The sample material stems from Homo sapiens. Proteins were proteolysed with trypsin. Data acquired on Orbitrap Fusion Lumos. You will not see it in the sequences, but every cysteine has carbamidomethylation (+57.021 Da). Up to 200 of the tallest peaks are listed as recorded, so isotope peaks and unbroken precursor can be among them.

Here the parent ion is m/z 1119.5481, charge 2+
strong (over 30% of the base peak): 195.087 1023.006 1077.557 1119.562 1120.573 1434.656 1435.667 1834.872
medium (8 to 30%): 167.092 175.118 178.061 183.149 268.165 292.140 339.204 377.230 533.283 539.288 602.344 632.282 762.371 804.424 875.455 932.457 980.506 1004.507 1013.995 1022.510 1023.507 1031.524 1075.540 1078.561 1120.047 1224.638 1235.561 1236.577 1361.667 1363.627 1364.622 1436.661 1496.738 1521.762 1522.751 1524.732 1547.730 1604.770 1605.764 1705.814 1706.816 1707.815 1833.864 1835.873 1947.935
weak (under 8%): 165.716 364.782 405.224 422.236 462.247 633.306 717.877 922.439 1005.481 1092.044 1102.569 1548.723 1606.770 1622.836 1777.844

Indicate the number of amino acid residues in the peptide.
Peptide length = 20 residues.

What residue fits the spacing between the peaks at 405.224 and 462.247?
The gap equals 57.023 and corresponds to glycine (G), which has a residue mass of 57.021.

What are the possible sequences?
- GHPLGATGLAQCAELCWQLR (99%)

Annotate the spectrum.
175.12	y1
602.34	y4
762.37	y5
875.46	y6
1004.51	y7
1075.54	y8
1235.56	y9
1434.66	y11
1547.73	y12
1604.77	y13
1705.81	y14
1833.86	y16
1022.51	y18^2
195.09	b2
292.14	b3
405.22	b4
462.25	b5
533.28	b6
804.42	b9
1363.63	b14
1014.00	y18-NH3^2
167.09	a2
377.23	a4
268.17	PLG internal
339.20	PLGA internal
1023.01	y18^2 13C
1023.51	y18^2 13C2
1364.62	b14 13C
1435.67	y11 13C
1436.66	y11 13C2
1548.72	y12 13C
1605.76	y13 13C
1606.77	y13 13C2
1706.82	y14 13C
1707.82	y14 13C2
1834.87	y16 13C
1835.87	y16 13C2

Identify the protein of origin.
Sterol carrier protein 2 (SCP2, P22307), residues 354 to 373.

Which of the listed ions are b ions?
b2, b3, b4, b5, b6, b9 and b14.